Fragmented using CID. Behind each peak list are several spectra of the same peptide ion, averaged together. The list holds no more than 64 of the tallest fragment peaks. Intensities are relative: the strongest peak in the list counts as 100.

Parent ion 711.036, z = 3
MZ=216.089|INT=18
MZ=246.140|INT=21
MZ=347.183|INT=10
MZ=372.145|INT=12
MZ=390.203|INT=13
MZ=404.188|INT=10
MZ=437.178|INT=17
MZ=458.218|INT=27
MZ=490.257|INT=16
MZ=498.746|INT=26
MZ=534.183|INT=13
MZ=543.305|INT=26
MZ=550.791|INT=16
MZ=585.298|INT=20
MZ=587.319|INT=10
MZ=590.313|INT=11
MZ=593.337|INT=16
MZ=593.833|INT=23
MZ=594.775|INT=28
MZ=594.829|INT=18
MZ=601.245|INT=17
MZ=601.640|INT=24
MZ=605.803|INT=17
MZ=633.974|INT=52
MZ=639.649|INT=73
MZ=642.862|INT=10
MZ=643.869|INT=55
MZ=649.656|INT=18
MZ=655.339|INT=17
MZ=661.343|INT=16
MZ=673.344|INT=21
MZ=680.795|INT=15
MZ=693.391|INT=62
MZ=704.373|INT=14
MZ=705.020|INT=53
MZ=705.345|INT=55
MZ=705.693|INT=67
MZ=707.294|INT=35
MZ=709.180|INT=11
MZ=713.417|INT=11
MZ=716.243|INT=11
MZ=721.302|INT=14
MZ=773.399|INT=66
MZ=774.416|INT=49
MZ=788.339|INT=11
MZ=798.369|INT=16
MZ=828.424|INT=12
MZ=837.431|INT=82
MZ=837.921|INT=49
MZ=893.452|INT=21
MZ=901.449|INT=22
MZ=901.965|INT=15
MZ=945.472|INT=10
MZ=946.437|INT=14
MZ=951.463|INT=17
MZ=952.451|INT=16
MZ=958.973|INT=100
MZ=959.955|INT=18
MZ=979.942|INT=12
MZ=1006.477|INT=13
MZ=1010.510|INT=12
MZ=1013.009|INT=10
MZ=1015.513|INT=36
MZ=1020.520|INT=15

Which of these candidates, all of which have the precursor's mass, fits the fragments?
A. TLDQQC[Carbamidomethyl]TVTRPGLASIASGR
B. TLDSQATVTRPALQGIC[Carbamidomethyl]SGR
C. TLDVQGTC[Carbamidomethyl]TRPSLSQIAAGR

Best fit: A
Ion matches (b and y): 12 for A, 3 for B and 3 for C.

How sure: 99%
Peak labels:
mz,ion
390.203,y4
590.313,y6
661.343,y7
593.337,y12^2
642.862,y13^2
693.391,y14^2
773.399,y15^2
837.431,y16^2
901.449,y17^2
958.973,y18^2
639.649,y18^3
1015.513,y19^2
458.218,b4
828.424,y16-H2O^2
705.020,precursor-H2O^3
705.345,precursor-NH3^3
372.145,internal DQQ
593.833,y12^2 iso1
837.921,y16^2 iso1
901.965,y17^2 iso1